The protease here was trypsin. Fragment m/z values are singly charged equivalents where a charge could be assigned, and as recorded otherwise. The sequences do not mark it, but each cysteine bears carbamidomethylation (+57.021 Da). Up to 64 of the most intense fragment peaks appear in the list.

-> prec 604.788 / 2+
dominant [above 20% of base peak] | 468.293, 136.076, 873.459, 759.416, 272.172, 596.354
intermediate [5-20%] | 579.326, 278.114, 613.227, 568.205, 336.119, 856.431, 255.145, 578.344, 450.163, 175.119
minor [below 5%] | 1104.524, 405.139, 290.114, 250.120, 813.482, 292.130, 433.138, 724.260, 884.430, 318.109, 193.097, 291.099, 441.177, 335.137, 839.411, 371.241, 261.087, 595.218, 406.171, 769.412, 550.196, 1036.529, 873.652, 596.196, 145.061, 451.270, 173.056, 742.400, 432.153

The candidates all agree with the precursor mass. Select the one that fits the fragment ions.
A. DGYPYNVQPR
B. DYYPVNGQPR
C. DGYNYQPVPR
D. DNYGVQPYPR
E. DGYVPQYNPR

C
b and y ions with a match: 6 for A, 2 for B, 12 for C, 4 for D and 6 for E.

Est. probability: 0.99
Marked peaks:
- y4, 468.29
- Y immonium, 136.08
- y7, 873.46
- y6, 759.42
- y2, 272.17
- y5, 596.35
- y5-NH3, 579.33
- internal-YN, 278.11
- b5, 613.23
- b3, 336.12
- y7-NH3, 856.43
- y2-NH3, 255.15
- b4, 450.16
- y1, 175.12
- internal-YN-CO, 250.12
- internal-YQ, 292.13
- b4-NH3, 433.14
- b6-NH3, 724.26
- b3-H2O, 318.11
- internal-YNY, 441.18
- internal-GYN, 335.14
- y3, 371.24
- b5-H2O, 595.22
- internal-NYQ, 406.17
- y8, 1036.53
- b5-NH3, 596.20
- a2, 145.06
- y4-NH3, 451.27
- b2, 173.06
- b4-H2O, 432.15